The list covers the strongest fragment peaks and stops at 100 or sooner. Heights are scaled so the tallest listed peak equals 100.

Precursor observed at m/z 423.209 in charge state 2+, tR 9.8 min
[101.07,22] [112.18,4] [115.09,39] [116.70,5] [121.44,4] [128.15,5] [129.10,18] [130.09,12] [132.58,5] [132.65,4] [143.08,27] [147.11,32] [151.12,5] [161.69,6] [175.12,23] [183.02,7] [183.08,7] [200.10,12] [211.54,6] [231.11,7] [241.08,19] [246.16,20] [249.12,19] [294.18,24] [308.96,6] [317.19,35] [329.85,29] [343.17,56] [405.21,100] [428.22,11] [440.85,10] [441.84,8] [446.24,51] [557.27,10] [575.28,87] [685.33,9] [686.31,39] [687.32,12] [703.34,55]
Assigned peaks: 101.07 imm. Q, 115.09 a2, 143.08 b2, 175.12 y1, 200.10 internal-AQ, 246.16 y2, 317.19 y3, 343.17 y6-18^2+, 428.22 y4-18, 446.24 y4, 557.27 y5-18, 575.28 y5, 685.33 y6-18, 686.31 y6-17, 703.34 y6
Candidate: AAQEEAAR, 99%
Intensity explained: 59%; Measured neutral mass: 844.403 Da

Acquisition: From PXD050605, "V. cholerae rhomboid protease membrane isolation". Species of origin: Vibrio cholerae O1 biovar El Tor str. N16961. The sample: strain: N16961; material: membrane fraction; fraction: gel band 10. The proteins underwent trypsin digestion. Run on Orbitrap Fusion Lumos.